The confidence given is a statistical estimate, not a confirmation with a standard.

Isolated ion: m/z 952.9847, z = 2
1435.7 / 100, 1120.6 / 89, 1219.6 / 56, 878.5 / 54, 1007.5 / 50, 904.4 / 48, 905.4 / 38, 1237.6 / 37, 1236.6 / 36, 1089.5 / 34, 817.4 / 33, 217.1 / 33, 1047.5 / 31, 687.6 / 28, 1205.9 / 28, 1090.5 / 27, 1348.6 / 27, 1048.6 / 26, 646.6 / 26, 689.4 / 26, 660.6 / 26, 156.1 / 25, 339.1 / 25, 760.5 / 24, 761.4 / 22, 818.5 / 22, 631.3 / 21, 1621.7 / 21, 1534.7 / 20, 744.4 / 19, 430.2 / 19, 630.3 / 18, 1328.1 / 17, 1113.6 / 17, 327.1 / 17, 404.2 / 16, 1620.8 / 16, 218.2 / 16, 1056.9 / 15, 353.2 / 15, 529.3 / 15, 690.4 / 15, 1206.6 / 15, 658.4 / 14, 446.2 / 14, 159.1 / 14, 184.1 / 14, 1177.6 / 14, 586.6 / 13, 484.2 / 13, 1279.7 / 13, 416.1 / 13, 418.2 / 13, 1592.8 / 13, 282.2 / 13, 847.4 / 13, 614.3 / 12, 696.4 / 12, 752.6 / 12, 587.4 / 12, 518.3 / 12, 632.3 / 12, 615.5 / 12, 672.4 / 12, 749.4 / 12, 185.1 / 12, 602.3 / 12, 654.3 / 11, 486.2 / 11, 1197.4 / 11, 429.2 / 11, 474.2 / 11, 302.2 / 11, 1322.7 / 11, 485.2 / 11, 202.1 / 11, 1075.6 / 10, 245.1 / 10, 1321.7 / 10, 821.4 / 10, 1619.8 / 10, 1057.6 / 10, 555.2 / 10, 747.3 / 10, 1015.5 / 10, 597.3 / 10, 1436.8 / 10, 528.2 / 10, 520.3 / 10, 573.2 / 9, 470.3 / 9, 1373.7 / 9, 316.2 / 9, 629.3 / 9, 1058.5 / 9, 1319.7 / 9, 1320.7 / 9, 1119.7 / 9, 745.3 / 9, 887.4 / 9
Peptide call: IGLSVSEVIEGYEIAC[Carbamidomethyl]R[Label:13C(6)15N(4)]
Confidence: firm
Monoisotopic mass: 1903.9589 Da
Share of listed intensity explained: 27%
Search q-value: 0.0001
Taxon: Homo sapiens
Precursor neutral mass: 1903.955 Da
What each peak is: [(353.2, "b4-H2O"), (416.1, "y3"), (470.3, "b5"), (529.3, "y4"), (658.4, "y5"), (821.4, "y6"), (878.5, "y7"), (1007.5, "y8"), (1120.6, "y9"), (1219.6, "y10"), (1348.6, "y11"), (1435.7, "y12"), (1436.8, "y12 13C"), (1534.7, "y13"), (1621.7, "y14")]

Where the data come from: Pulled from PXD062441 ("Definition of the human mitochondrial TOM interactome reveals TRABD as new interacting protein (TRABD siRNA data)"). Species sampled: Homo sapiens. Conditions of this sample: strain: HEK293 Flp-In T-REx; material: whole cell lysate; medium: SILAC DMEM high glucose with 10% dialyzed FBS; time: 72 h after siRNA transfection; silac mix: TRABD siRNA versus non-targeting siRNA. The protein sample was treated with trypsin for digestion. Fragmentation by HCD; spectra measured on Orbitrap Ascend. Fragment tolerance: 0.5 m/z.